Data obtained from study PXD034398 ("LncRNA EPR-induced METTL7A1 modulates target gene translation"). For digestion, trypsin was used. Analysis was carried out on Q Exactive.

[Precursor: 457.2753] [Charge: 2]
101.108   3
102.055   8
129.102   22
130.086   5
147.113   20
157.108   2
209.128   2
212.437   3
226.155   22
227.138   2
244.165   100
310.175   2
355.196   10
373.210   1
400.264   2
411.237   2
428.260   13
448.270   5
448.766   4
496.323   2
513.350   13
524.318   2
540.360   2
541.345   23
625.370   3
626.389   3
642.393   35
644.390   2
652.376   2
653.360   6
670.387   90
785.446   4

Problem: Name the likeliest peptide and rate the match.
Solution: RISAIEPK
Reliability: 99%

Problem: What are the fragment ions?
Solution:
y1: 147.113
y2: 244.165
y3: 373.210
b4: 428.260
b5: 541.345
b6: 670.387
y1-H2O: 129.102
y1-NH3: 130.086
y2-H2O: 226.155
y2-NH3: 227.138
y3-H2O: 355.196
b4-NH3: 411.237
b5-NH3: 524.318
b6-H2O: 652.376
b6-NH3: 653.360
a4: 400.264
a5: 513.350
a6: 642.393
precursor-H2O++: 448.270
precursor-NH3++: 448.766
immonium K: 101.108
immonium E: 102.055

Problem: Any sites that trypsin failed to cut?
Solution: n = 1; after R1.